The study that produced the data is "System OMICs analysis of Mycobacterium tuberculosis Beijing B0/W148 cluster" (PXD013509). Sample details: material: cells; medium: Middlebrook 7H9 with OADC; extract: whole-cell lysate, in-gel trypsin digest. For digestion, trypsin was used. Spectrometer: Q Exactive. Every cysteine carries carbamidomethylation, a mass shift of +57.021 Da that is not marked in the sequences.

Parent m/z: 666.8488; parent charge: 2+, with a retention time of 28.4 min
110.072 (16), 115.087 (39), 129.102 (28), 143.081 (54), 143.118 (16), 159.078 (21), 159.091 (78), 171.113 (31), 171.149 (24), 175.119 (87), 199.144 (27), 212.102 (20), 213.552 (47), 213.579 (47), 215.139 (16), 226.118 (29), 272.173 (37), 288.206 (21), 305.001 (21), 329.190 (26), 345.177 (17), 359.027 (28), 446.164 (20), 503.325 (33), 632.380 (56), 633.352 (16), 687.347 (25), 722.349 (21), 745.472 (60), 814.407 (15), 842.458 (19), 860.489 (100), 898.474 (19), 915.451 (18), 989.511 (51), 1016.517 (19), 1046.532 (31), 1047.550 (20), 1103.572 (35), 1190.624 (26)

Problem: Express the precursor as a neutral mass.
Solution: 1331.683 Da, from (m/z − 1.00728) × 2.

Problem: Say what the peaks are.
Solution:
115.087  a2
143.081  b2
159.078  int. AS
159.091  immonium W
175.119  y1
212.102  b3-H2O
446.164  int. SGWD
503.325  y4
632.380  y5
842.458  y7-H2O
860.489  y7
1103.572  y9
1190.624  y10

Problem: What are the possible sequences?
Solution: AASGWDIETVKR (confidence 99%)

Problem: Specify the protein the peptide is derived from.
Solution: MCE-family protein MCE1C (mce1C, A0A654ZVJ4), residues 145 to 156.

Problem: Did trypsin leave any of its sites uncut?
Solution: Yes: after K11 (1 in all).

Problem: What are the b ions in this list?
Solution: b2.